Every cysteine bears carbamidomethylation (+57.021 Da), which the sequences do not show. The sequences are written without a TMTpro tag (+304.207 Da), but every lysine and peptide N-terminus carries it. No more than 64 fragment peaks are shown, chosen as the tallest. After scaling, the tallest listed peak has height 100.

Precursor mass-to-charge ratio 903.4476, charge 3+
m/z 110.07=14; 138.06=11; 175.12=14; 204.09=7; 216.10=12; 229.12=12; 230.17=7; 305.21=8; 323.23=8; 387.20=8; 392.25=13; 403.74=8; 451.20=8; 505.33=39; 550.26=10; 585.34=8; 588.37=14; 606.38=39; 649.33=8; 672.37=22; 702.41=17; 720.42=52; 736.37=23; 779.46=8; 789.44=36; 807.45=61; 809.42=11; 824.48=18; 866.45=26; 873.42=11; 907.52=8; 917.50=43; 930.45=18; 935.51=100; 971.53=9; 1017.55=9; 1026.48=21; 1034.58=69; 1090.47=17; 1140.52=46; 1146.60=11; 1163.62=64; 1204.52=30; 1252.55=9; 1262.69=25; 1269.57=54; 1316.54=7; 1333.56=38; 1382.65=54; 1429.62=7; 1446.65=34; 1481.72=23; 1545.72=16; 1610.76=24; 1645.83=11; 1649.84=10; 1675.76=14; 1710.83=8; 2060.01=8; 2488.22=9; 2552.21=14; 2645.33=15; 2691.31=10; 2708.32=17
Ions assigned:
110.07	imm(H)
175.12	y1
216.10	internal TN
229.12	internal VE
305.21	tag ion
387.20	y3-64
392.25	b1
451.20	y3
505.33	b2
550.26	y4
585.34	y5-64
588.37	b3-18
606.38	b3
649.33	y5
672.37	y6-64
702.41	b4-18
720.42	b4
736.37	y6
779.46	a5
789.44	b5-18
807.45	b5
809.42	y7-64
866.45	y8-64
873.42	y7
907.52	a6
917.50	b6-18
930.45	y8
935.51	b6
1017.55	b7-17
1026.48	y9-64
1034.58	b7
1090.47	y9
1140.52	y10-64
1146.60	b8-17
1163.62	b8
1204.52	y10
1262.69	b9
1269.57	y11-64
1316.54	y11-17
1333.56	y11
1382.65	y12-64
1429.62	y12-17
1446.65	y12
1481.72	y13-64
1545.72	y13
1610.76	y14-64
2060.01	b16
2708.32	precursor
Potential peptides:
1) SITNSQVEVLENCGHSVVM[+15.9949]ER | 99%
Mods: oxidation on M19
Calculated monoisotopic mass: 2707.3230 Da
Share of listed intensity explained: 88%
Bonds covered: 19 of 20
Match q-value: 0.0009
Protein: Monoacylglycerol lipase ABHD6 (Abhd6, Q5XI64)
Species: Rattus norvegicus
Measured neutral mass: 2707.321 Da
Residues whose order the peaks leave open: M19-E20

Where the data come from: Source species: Rattus norvegicus. Sample details: material: hippocampus; time: aged (70 weeks old at start); tmt mix: ethanol gavage and water gavage rats; fraction: 16. Proteolysis was carried out with trypsin. Run on Q Exactive HF.